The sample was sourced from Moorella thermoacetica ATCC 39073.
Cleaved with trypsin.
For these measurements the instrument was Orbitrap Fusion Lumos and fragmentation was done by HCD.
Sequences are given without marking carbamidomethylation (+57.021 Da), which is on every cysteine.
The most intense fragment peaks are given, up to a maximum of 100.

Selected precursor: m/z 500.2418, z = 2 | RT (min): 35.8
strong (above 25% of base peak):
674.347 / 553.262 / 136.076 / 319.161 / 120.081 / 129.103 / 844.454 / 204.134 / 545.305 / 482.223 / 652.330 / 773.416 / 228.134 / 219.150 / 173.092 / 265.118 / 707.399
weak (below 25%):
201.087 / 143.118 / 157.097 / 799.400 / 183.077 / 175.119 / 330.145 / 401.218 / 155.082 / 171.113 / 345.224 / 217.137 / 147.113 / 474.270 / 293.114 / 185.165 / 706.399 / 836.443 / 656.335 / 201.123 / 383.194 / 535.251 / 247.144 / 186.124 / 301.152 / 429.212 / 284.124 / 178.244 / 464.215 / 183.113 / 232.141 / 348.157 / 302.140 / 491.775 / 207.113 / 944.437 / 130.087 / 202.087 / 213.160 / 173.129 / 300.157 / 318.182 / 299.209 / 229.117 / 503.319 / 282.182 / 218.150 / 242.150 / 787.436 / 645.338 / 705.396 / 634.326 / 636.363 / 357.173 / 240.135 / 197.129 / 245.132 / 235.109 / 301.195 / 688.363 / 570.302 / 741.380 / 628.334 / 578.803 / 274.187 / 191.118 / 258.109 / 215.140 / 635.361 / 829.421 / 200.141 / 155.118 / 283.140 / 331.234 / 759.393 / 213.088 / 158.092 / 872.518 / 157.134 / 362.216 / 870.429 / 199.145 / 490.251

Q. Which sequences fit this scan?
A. EAFVAYN[Deamidated]GK
How sure: confident, 99%

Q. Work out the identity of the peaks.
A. 120.081: immonium F, 129.103: y1-18, 130.087: y1-17, 136.076: immonium Y, 147.113: y1, 173.092: a2, 183.077: b2-18, 186.124: y2-18, 201.087: b2, 204.134: y2, 301.152: y3-18, 318.182: internal AFV, 319.161: y3, 330.145: b3-18, 348.157: b3, 429.212: b4-18, 464.215: y4-18, 482.223: y4, 553.262: y5, 652.330: y6, 799.400: y7, 870.429: y8

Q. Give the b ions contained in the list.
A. b2 and b3.

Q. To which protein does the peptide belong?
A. Respiratory nitrate reductase alpha subunit apoprotein (Moth_1908, Q2RH81), residues 350 to 358; number of other genes with the same peptide: 2.

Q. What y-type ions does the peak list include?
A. y1, y2, y3, y4, y5, y6, y7 and y8.

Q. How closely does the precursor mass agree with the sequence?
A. Against the calculated m/z of 500.2427, the error is -1.9 ppm.